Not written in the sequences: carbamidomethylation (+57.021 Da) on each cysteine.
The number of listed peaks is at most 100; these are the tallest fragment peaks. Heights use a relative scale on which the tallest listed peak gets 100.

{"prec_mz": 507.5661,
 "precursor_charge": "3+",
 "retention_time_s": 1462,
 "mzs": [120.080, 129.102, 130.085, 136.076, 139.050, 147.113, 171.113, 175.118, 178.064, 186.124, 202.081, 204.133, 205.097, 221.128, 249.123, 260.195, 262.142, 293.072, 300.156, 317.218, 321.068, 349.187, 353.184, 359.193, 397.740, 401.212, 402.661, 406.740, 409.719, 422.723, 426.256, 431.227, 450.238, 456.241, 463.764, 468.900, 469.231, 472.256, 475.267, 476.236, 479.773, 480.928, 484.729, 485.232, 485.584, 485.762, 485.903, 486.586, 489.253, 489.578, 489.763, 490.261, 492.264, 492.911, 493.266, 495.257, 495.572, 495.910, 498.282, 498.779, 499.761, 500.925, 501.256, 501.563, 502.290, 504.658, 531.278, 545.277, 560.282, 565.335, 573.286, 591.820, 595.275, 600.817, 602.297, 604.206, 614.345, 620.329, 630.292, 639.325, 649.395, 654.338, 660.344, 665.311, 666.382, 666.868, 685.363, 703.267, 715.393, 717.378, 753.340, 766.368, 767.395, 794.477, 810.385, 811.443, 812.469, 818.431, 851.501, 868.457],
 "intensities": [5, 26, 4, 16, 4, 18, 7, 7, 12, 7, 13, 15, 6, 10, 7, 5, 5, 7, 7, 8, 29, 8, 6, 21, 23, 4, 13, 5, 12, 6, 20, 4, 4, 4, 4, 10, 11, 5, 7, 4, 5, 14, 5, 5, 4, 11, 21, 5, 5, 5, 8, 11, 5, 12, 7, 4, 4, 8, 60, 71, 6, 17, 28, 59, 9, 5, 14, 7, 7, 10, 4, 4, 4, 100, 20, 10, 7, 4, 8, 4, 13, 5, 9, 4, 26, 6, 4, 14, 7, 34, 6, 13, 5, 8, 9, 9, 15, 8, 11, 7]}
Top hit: CCPWVTPTKEDK
Reliability: very strong, 99%
Runners-up: none
Chemical formula: C65H101N17O21S2
Precursor mass error: -2.3 ppm
Explained intensity: 31%
Order taken from the database: P3-W4, T8-E10
Fragment assignments:
ion	m/z
y1-H2O	129.10
y1-NH3	130.09
y1	147.11
y2	262.14
a2	293.07
TPT internal	300.16
b2	321.07
y6 2+	359.19
y7 2+	409.72
y8-H2O 2+	450.24
p-H2O 3+	501.56
y10-H2O 2+	591.82
y10 2+	600.82
b4	604.21
y5	620.33
b10 2+	630.29
b5	703.27
y6	717.38
y7	818.43

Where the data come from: The sample: run type: standard. The technique used to fragment the peptides was HCD. The peptides are synthetic standards.